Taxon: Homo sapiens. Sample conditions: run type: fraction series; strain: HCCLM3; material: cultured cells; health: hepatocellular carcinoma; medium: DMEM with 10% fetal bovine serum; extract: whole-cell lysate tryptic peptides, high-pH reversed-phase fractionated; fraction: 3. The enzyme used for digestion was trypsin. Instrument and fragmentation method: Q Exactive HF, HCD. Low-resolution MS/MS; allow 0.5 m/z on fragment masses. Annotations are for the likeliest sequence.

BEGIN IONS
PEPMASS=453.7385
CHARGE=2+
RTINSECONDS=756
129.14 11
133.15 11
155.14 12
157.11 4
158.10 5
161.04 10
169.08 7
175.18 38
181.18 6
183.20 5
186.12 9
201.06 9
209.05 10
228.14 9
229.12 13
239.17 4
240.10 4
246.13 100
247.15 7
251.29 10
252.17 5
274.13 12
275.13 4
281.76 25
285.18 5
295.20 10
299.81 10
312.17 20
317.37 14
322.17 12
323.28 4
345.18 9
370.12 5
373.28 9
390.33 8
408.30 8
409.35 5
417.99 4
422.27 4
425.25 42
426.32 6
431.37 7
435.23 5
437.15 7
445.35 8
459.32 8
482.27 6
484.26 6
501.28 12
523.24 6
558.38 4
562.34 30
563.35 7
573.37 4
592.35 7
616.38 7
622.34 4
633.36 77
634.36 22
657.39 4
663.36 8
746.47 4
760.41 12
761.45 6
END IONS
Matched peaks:
  133.15 a1
  157.11 y1-H2O
  158.10 y1-NH3
  175.18 y1
  246.13 a2
  274.13 b2
  281.76 y4++
  295.20 y2-NH3
  312.17 y2
  317.37 y5++
  345.18 b3
  408.30 y3-NH3
  425.25 y3
  426.32 y3 isotope
  482.27 b4
  562.34 y4
  563.35 y4 isotope
  616.38 y5-NH3
  633.36 y5
  634.36 y5 isotope
  746.47 y6
Proposed peptides: {"C[Carbamidomethyl]IAHLHR": 0.99}
Mods: carbamidomethylation on C1
Molecular formula: C38H63N15O9S
Precursor error: -3.2 ppm
Cleavages seen: 6 of 6
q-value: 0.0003
Measured neutral mass: 905.462 Da
Stretches of unproven order: none